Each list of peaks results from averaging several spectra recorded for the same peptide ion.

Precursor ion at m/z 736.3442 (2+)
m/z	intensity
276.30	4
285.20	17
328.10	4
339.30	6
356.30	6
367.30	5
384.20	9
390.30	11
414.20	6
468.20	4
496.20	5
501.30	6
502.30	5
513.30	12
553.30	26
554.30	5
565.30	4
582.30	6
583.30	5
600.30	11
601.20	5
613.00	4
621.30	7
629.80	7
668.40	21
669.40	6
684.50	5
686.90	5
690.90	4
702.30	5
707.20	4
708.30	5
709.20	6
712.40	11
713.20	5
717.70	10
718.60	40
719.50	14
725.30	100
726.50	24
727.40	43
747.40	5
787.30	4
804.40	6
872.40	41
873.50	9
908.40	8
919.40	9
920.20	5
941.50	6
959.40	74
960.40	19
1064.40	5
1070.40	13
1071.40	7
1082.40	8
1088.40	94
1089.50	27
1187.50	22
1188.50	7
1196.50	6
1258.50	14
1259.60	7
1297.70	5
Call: VNAVESFGDYNTR
Chance of being right: 0.99
PTMs: none | Chemical formula: C63H94N18O23 | Intensity explained: 77% | Organism: Schizosaccharomyces pombe | Order taken from the database: none
Interpreted peaks: 276.30 y2 +TR; 390.30 y3 +N; 553.30 y4 +Y; 668.40 y5 +D; 725.30 y6 +G; 872.40 y7 +F; 959.40 y8 +S; 1088.40 y9 +E; 1187.50 y10 +V; 1258.50 y11 +A; 629.80 y11^2; 686.90 y12^2 +N; 285.20 b3 +VNA; 384.20 b4 +V; 513.30 b5 +E; 600.30 b6 +S; 747.40 b7 +F; 804.40 b8 +G; 919.40 b9 +D; 1082.40 b10 +Y; 1196.50 b11 +N; 1297.70 b12 +T; 707.20 y6-18; 708.30 y6-17; 1070.40 y9-18; 367.30 b4-17; 496.20 b5-17; 582.30 b6-18; 787.30 b8-17; 1064.40 b10-18; 356.30 a4; 727.40 prec-18^2; 554.30 y4+i; 601.20 b6+i; 669.40 y5+i; 873.50 y7+i; 960.40 y8+i; 1089.50 y9+i; 1188.50 y10+i; 1259.60 y11+i

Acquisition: Sample origin: Schizosaccharomyces pombe. Fragment ions were generated by CID. Low-resolution MS/MS; allow 0.5 m/z on fragment masses.